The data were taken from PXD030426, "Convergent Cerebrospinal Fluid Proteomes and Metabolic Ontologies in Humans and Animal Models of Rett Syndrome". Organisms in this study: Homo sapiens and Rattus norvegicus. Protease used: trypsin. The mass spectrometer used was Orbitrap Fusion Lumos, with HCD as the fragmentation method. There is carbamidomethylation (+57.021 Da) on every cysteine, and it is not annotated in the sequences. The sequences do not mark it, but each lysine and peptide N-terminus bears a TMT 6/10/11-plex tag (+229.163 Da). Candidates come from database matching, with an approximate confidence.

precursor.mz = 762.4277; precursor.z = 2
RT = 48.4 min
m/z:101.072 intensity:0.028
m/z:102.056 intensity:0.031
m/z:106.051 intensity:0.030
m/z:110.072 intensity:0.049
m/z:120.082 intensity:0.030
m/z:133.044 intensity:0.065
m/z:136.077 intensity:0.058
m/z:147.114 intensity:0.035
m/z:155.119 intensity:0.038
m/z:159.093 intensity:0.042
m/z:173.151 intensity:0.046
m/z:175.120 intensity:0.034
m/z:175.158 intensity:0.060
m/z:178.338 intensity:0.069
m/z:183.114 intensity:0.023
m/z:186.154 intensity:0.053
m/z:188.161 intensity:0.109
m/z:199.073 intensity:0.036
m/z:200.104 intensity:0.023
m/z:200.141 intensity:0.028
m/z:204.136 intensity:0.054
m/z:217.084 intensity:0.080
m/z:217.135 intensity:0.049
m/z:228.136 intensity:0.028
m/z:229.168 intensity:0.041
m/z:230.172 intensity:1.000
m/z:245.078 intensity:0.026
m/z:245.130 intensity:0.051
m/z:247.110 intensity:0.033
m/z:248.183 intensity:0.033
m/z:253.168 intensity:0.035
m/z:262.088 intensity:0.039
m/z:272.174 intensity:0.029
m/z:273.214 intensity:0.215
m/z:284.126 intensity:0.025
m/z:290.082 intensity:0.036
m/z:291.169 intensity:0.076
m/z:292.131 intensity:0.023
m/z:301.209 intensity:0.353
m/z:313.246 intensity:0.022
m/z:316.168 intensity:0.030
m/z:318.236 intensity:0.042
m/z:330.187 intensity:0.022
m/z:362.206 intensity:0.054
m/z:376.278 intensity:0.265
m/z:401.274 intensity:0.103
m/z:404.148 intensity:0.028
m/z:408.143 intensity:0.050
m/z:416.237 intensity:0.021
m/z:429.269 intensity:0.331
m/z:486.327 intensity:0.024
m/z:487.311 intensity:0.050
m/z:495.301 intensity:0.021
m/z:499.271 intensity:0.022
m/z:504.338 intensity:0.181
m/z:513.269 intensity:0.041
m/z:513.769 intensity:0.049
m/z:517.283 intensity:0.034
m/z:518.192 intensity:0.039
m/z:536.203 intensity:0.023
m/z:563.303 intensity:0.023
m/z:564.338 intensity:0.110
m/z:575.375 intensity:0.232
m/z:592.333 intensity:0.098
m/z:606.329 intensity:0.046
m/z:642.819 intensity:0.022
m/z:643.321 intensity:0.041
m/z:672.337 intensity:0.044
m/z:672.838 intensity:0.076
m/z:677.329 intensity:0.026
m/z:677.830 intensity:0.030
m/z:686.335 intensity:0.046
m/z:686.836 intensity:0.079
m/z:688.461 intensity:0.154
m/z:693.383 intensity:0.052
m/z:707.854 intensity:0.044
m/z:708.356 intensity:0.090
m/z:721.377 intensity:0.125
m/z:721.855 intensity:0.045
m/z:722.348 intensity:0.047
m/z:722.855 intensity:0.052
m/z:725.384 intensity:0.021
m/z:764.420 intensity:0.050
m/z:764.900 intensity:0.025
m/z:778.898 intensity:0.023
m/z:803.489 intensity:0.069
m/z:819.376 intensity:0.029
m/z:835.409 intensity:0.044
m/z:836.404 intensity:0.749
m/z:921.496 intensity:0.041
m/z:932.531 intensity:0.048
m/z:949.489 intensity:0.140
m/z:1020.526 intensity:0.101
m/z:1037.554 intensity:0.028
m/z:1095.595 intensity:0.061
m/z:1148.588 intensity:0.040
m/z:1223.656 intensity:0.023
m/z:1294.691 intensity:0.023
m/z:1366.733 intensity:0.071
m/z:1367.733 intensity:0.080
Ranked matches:
* AQYEDIAQK, probability 0.99
Modified residues: only the fixed ones
Formula: C62[13C]8H112N14[15N]2O21
Calculated monoisotopic mass: 1522.8397 Da
Precursor error: +0.8 ppm
Bond coverage: 8 of 8
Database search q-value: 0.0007
Species: Homo sapiens
Residues whose order the peaks leave open: none
Assignments: 230.172 intact tag, 836.404 b5, 301.209 b1, 429.269 b2, 376.278 y1, 575.375 y3, 273.214 a1, 504.338 y2, 688.461 y4, 949.489 b6, 721.377 b4, 564.338 a3, 401.274 a2, 1020.526 b7, 592.333 b3, 217.084 internal-ED-28, 803.489 y5, 1095.595 y7, 136.077 imm Y, 693.383 a4, 487.311 y2-17, 408.143 internal-YED, 932.531 y6, 921.496 a6, 1148.588 b8, 102.056 imm E, 819.376 b5-17, 101.072 imm Q, 245.078 internal-ED, 486.327 y2-18, 292.131 internal-QY, 1223.656 y8, 200.104 internal-AQ, 536.203 internal-QYED